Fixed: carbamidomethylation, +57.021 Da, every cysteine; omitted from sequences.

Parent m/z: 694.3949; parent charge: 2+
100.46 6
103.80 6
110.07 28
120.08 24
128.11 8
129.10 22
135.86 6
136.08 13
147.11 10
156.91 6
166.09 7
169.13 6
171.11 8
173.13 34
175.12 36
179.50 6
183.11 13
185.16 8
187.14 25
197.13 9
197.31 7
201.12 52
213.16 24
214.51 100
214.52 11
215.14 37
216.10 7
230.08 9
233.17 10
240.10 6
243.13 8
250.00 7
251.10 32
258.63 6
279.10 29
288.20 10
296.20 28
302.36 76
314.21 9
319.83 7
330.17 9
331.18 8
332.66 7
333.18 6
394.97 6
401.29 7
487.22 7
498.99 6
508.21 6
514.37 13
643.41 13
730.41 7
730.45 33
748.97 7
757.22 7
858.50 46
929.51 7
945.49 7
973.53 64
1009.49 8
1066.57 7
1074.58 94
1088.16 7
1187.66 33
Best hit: VTLTDQSELIIR, 0.99
Chemical formula: C60H106N16O21
Calculated monoisotopic mass: 1386.7718 Da
Explained intensity: 50%
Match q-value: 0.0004
Protein: Class I SAM-dependent methyltransferase (JBJ86_11910, A0AAN5PI54)
Species: Legionella pneumophila
Precursor neutral mass: 1386.775 Da
Residues the ladder does not order: V1-T2
Annotation: [(175.12, "y1"), (288.20, "y2"), (401.29, "y3"), (514.37, "y4"), (643.41, "y5"), (730.45, "y6"), (858.50, "y7"), (973.53, "y8"), (1074.58, "y9"), (1187.66, "y10"), (201.12, "b2"), (314.21, "b3"), (183.11, "b2-H2O"), (296.20, "b3-H2O"), (173.13, "a2"), (187.14, "int TL-CO"), (197.13, "int TL-H2O"), (215.14, "int TL"), (216.10, "int QS"), (243.13, "int EL"), (330.17, "int LTD")]

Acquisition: The sample comes from Legionella pneumophila. The digestion used trypsin. Tandem mass spectra were obtained on Q Exactive by means of HCD fragmentation.